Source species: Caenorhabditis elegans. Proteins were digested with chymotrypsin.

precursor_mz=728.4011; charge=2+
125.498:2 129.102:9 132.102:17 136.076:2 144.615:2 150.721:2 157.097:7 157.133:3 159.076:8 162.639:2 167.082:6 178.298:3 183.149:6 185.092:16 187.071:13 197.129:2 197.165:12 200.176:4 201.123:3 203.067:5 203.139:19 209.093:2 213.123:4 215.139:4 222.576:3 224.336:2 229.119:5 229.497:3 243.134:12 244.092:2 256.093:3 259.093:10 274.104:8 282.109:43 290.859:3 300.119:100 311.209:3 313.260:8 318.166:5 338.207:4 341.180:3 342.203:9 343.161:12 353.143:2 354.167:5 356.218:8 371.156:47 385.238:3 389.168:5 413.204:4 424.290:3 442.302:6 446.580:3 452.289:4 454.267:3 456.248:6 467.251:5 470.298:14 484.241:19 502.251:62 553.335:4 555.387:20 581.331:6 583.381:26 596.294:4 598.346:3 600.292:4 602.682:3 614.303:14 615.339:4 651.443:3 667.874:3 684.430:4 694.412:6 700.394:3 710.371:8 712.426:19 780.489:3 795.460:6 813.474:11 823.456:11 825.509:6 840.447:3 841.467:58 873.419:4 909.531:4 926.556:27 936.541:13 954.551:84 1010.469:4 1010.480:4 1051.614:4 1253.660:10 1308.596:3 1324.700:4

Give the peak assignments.
- y1, 132.102
- y2, 203.139
- y3, 318.166
- y5, 502.251
- y6, 615.339
- y8, 873.419
- b4, 470.298
- b5, 583.381
- b6, 712.426
- b7, 841.467
- b8, 954.551
- b11, 1253.660
- b12, 1324.700
- y5-H2O, 484.241
- b4-H2O, 452.289
- b6-H2O, 694.412
- b7-H2O, 823.456
- b8-H2O, 936.541
- a2, 200.176
- a4, 442.302
- a5, 555.387
- a6, 684.430
- a7, 813.474
- a8, 926.556
- internal SDA-H2O, 256.093
- internal SDA, 274.104
- internal PSD-H2O, 282.109
- internal PSD, 300.119
- internal ELI-H2O, 338.207
- internal VEL, 342.203
- internal ELI, 356.218
- internal PSDA, 371.156
- internal LPSD, 413.204

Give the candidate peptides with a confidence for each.
* KVELIEELPSDAL: 0.99

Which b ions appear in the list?
b4, b5, b6, b7, b8, b11 and b12.

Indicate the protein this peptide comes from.
RRM domain-containing protein (hrpu-2, G4SPY0), residues 141 to 153.

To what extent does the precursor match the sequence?
Expected m/z 728.4007; deviation +0.6 ppm.

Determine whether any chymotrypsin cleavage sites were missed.
Yes: after L4 (1 in all).